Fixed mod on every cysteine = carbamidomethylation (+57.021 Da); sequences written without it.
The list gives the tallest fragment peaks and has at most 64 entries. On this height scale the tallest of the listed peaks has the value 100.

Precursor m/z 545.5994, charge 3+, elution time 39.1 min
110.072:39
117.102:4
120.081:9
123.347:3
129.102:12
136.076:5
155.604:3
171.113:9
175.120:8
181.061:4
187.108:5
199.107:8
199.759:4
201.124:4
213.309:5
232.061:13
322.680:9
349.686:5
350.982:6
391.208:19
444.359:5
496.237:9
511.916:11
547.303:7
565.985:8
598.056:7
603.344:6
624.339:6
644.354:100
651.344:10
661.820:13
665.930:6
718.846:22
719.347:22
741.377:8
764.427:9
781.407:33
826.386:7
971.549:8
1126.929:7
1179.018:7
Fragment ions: y1 175.120, y5 547.303, y6 644.354, y6++ 322.680, y7 781.407, y7++ 391.208, y12++ 661.820, y13++ 718.846, y14+++ 511.916, b2 199.107, a2 171.113, imm H 110.072, imm F 120.081, y13++ 13C 719.347
Potential peptides:
#1 TPNGFEAHHPAMLGR: 90%
PTMs: none; Backbone bonds with an ion: 7 of 14; Source protein: Hepatocyte nuclear factor 6 (ONECUT1, Q9UBC0); Location: 214-228; Taxon: Homo sapiens; Precursor neutral mass: 1633.776 Da; Order not fixed by the main ion series: G4-H8, A11-G14

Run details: Sampled organism(s): Homo sapiens. The data were collected using HCD fragmentation.